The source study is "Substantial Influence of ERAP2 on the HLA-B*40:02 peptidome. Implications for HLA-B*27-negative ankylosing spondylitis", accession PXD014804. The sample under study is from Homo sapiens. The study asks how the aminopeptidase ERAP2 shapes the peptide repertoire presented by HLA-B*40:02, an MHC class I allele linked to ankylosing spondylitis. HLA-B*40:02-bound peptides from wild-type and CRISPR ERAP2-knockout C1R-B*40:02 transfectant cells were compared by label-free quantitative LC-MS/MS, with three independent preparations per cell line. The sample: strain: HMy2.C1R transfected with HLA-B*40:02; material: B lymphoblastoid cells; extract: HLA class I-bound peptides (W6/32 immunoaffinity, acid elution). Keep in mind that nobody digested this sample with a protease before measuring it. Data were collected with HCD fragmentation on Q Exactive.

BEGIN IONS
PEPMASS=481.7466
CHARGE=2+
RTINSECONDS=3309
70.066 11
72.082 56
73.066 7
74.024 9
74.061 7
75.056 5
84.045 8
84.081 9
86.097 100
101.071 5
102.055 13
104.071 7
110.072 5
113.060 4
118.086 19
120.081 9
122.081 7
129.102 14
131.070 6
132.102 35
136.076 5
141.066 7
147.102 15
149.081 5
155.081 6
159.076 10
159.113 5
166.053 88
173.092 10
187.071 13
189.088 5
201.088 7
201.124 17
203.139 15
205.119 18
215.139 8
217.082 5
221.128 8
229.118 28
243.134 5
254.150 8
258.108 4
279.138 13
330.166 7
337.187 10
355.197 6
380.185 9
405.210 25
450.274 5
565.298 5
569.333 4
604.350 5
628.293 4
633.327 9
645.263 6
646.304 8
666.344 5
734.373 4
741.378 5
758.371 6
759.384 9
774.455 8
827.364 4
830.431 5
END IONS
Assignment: VETPGVTIM[Oxidation]
P(correct): 99%
Modifications: oxidation on M9 | Molecular formula: C41H71N9O15S | Calculated monoisotopic mass: 961.4790 Da | Precursor error: -0.4 ppm | Intensity explained: 52% | Bond coverage: 5 of 8 | From protein: PAN2-PAN3 deadenylation complex catalytic subunit PAN2 (PAN2, Q504Q3) | Position in protein: 194-202 | Precursor neutral mass: 961.479 Da | Residues whose order the peaks leave open: V1-E2, P4-V6
Peak labels: imm P at 70.066, imm V at 72.082, imm T at 74.061, imm E-H2O at 84.045, imm L/I at 86.097, imm E at 102.055, internal-PG at 155.081, y1 at 166.053, a2 at 201.124, y2-CH4SO at 215.139, b2 at 229.118, internal-PGV at 254.150, y2 at 279.138, b3 at 330.166, internal-TPGV at 355.197, y3 at 380.185, b6-H2O at 565.298, y6 at 633.327, b7-H2O at 666.344, y7 at 734.373